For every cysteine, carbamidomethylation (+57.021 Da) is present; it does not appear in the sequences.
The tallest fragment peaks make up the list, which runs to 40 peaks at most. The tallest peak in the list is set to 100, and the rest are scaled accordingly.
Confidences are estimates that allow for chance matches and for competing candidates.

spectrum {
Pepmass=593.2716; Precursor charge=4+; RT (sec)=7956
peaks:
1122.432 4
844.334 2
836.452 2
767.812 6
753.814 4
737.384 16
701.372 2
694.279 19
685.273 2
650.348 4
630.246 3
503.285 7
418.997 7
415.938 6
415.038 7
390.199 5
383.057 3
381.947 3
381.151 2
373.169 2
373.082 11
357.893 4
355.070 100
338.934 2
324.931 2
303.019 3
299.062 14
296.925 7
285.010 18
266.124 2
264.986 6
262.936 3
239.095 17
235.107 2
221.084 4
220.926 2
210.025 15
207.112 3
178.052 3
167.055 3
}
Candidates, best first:
1) AGHDYDGGRDLDDFVSFINEK (90%)
Mods: none | Backbone bonds with an ion: 8 of 20 | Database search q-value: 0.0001 | Residues whose order the peaks leave open: A1-H3, Y5-D13, N19-K21
Peak annotations: b3 266.124, y3-17 373.169, b4 381.151, y3 390.199, y4 503.285, y5 650.348, b13-18^2 685.273, b13^2 694.279, y6 737.384, b14^2 767.812, y7 836.452

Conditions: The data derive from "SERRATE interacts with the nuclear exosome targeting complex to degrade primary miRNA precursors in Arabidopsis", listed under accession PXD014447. Material from Arabidopsis thaliana was analysed. Enzyme: trypsin. Recorded on Q Exactive.